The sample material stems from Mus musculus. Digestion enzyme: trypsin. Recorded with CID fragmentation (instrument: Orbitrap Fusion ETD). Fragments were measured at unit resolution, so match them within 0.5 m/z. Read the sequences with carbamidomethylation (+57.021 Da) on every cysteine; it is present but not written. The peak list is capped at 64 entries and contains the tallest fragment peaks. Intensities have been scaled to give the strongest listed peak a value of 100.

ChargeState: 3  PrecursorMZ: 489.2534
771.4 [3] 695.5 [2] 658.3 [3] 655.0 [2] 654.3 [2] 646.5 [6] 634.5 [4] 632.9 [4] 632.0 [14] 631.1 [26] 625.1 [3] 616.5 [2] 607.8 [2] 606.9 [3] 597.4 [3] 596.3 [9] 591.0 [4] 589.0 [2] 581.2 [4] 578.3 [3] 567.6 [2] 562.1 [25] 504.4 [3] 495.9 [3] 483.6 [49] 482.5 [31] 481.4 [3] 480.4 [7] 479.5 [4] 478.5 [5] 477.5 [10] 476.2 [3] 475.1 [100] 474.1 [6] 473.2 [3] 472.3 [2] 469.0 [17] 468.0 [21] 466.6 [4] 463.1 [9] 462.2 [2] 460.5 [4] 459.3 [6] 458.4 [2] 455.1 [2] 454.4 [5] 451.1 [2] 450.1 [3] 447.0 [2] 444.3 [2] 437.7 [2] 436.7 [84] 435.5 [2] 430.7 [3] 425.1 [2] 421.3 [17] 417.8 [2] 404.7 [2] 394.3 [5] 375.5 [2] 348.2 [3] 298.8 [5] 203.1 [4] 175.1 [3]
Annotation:
  175.1 y1 +R
  459.3 y3 +FH
  596.3 y4 +H
  695.5 y5 +V
  348.2 y5^2
  562.1 y8^2 +WQI
  436.7 y10^3 +GK
  658.3 b5
  771.4 b6 +I
  483.6 prec-H2O^3
  597.4 y4 iso1
Proposed sequence: [+43.0058]-DGKWQIVHFHR
Estimated probability: 85%
Other contenders: none
Calculated monoisotopic mass: 1464.7375 Da; Explained intensity: 33%; Protein: Calcium/calmodulin-dependent protein kinase type II subunit alpha (Camk2a, P11798); Species: Mus musculus; Precursor neutral mass: 1464.738 Da